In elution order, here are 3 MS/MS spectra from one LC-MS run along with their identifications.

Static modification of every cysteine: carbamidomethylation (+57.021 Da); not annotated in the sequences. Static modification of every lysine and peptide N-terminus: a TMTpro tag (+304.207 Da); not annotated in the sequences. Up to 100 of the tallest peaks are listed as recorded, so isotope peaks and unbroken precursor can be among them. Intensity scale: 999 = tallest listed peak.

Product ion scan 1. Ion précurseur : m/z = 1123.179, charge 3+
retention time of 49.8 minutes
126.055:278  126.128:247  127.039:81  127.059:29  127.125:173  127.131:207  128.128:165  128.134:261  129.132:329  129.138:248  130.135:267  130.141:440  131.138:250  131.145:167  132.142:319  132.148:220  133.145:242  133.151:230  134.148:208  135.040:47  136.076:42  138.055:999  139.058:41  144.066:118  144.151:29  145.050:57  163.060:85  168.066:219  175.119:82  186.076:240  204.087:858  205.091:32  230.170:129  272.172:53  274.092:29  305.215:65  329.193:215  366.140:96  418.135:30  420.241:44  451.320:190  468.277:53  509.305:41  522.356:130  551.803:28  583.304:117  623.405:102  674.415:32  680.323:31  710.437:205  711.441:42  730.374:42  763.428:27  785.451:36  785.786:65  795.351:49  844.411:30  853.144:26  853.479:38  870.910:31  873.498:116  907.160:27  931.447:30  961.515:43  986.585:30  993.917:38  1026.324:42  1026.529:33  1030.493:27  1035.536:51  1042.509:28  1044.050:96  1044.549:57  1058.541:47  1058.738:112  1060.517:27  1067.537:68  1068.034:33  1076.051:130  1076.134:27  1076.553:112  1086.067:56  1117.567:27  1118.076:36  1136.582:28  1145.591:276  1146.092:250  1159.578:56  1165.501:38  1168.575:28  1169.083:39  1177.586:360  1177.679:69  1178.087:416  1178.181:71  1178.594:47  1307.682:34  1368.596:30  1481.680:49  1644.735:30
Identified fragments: 451.32 (y_1), 522.36 (y_2), 623.41 (y_3), 710.44 (y_4), 873.50 (y_5), 986.59 (y_6), 1307.68 (y_9), 468.28 (b_1), 583.30 (b_2), 730.37 (b_3), 844.41 (b_4), 931.45 (b_5), 138.06 (HexNAc fragment), 144.07 (HexNAc fragment), 168.07 (HexNAc-2H2O), 186.08 (HexNAc-H2O), 204.09 (HexNAc), 366.14 (HexHexNAc), 1076.05 (Y0++), 1177.59 (Y1++), 136.08 (imm(Y)), 305.22 (intact tag), 126.13 (reporter ion), 127.13 (reporter ion), 127.13 (reporter ion), 128.13 (reporter ion), 128.13 (reporter ion), 129.13 (reporter ion), 129.14 (reporter ion), 130.14 (reporter ion), 130.14 (reporter ion), 131.14 (reporter ion), 131.15 (reporter ion), 132.14 (reporter ion), 132.15 (reporter ion), 133.15 (reporter ion), 133.15 (reporter ion), 134.15 (reporter ion), 139.06 (HexNAc fragment isotope), 205.09 (HexNAc isotope), 711.44 (y_4 isotope), 1076.55 (Y0++ isotope), 1178.09 (Y1++ isotope), 1178.59 (Y1++ 2nd isotope)
Best candidate: YDFN(+1216.42)SSM(+15.99)LYSTAK [high, 90%]
Molecular formula: C130[13C]14H225N19[15N]4O65S
Explained intensity: 72%
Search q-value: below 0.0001

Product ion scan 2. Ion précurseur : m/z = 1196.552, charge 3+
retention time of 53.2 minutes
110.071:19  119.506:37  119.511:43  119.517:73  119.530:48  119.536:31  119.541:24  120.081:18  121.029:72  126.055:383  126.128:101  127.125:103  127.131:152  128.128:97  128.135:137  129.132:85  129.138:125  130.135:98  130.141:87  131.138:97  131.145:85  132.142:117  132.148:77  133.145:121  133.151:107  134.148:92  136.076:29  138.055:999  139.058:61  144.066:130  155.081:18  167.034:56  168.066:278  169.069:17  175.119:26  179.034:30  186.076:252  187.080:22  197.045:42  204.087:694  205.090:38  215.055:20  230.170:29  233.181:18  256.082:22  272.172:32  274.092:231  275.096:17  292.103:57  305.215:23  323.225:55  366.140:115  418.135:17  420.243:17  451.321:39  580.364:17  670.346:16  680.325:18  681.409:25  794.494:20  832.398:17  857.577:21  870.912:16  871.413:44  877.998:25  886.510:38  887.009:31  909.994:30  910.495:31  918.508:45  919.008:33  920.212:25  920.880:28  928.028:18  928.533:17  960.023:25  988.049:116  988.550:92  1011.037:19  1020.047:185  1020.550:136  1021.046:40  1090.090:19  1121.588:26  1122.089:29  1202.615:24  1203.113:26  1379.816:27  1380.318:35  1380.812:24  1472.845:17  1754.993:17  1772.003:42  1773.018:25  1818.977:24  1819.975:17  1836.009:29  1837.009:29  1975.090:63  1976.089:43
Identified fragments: 451.32 (y_1), 580.36 (y_2), 681.41 (y_3), 794.49 (y_4), 138.06 (HexNAc fragment), 144.07 (HexNAc fragment), 168.07 (HexNAc-2H2O), 186.08 (HexNAc-H2O), 204.09 (HexNAc), 274.09 (NeuAc-H2O), 292.10 (NeuAc), 366.14 (HexHexNAc), 918.51 (Y0++), 1020.05 (Y1++), 1121.59 (Y2++), 1202.62 (Y3++), 1836.01 (Y0), 136.08 (imm(Y)), 305.22 (intact tag), 126.13 (reporter ion), 127.13 (reporter ion), 127.13 (reporter ion), 128.13 (reporter ion), 128.14 (reporter ion), 129.13 (reporter ion), 129.14 (reporter ion), 130.14 (reporter ion), 130.14 (reporter ion), 131.14 (reporter ion), 131.15 (reporter ion), 132.14 (reporter ion), 132.15 (reporter ion), 133.15 (reporter ion), 133.15 (reporter ion), 134.15 (reporter ion), 139.06 (HexNAc fragment isotope), 169.07 (HexNAc-2H2O isotope), 187.08 (HexNAc-H2O isotope), 205.09 (HexNAc isotope), 275.10 (NeuAc-H2O isotope), 919.01 (Y0++ isotope), 1020.55 (Y1++ isotope), 1021.05 (Y1++ 2nd isotope), 1122.09 (Y2++ isotope), 1203.11 (Y3++ isotope), 1837.01 (Y0 isotope)
Best candidate: M(+15.99)LEAYN(+1751.62)LTEK [high, 90%]
Molecular formula: C136[13C]14H245N19[15N]4O73S
Explained intensity: 72%
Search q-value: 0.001

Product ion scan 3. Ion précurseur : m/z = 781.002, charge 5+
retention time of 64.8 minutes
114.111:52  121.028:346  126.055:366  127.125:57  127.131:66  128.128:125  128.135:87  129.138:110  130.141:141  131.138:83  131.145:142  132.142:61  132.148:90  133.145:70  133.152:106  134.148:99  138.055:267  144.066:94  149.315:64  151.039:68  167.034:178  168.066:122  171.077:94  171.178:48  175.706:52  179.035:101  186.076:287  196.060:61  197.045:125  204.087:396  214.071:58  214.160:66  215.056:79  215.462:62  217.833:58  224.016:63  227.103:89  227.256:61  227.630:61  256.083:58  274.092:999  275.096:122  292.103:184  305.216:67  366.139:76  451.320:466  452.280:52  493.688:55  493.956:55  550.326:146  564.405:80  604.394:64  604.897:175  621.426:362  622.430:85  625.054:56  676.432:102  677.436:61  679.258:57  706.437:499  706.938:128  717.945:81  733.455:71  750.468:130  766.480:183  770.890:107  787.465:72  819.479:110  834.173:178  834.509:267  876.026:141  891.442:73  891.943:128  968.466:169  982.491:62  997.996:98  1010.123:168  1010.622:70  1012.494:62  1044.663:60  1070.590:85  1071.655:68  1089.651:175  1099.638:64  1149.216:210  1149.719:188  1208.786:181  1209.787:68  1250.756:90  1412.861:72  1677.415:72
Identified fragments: 451.32 (y_1), 564.41 (y_2), 621.43 (y_3), 750.47 (y_4), 1089.65 (y_7), 1208.79 (b_6), 604.90 (b_6++), 717.95 (b_8++), 604.39 (y_3-NH3), 138.06 (HexNAc fragment), 144.07 (HexNAc fragment), 168.07 (HexNAc-2H2O), 186.08 (HexNAc-H2O), 204.09 (HexNAc), 274.09 (NeuAc-H2O), 292.10 (NeuAc), 366.14 (HexHexNAc), 766.48 (Y0+++), 834.17 (Y1+++), 1149.22 (Y0++), 1250.76 (Y1++), 227.10 (internal PE), 305.22 (intact tag), 127.13 (reporter ion), 127.13 (reporter ion), 128.13 (reporter ion), 128.14 (reporter ion), 129.14 (reporter ion), 130.14 (reporter ion), 131.14 (reporter ion), 131.15 (reporter ion), 132.14 (reporter ion), 132.15 (reporter ion), 133.15 (reporter ion), 133.15 (reporter ion), 134.15 (reporter ion), 275.10 (NeuAc-H2O isotope), 622.43 (y_3 isotope), 834.51 (Y1+++ isotope), 1149.72 (Y0++ isotope), 1209.79 (b_6 isotope)
Best candidate: KSATVIPEIEGIK, carrying O-linked sugar of composition HexNAc2Hex2NeuAc3 (+1603.551 Da) at an undetermined site [high, 90%]

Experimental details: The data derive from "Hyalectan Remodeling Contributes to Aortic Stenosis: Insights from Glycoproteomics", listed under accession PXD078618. Source species: Homo sapiens. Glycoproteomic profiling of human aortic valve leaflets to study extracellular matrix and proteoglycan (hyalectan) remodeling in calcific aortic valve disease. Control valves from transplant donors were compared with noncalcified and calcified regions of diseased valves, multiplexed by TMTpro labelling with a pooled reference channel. Guanidine HCl extracts of valve leaflets; reduction, alkylation, trypsin/LysC digestion, C18 cleanup, TMTpro 16plex labelling, HILIC-Z glycopeptide enrichment into 16 fractions; nanoLC C18 on Orbitrap Ascend with HCD-alt-EThcD. Sample conditions: material: aortic valve leaflet; extract: guanidine HCl extract, glycopeptide enriched (HILIC-Z); multiplexed groups: control valve, noncalcified and calcified regions of diseased valve, pooled reference. Digestion of the proteins employed trypsin. Acquisition details: instrument Orbitrap Ascend, fragmentation HCD.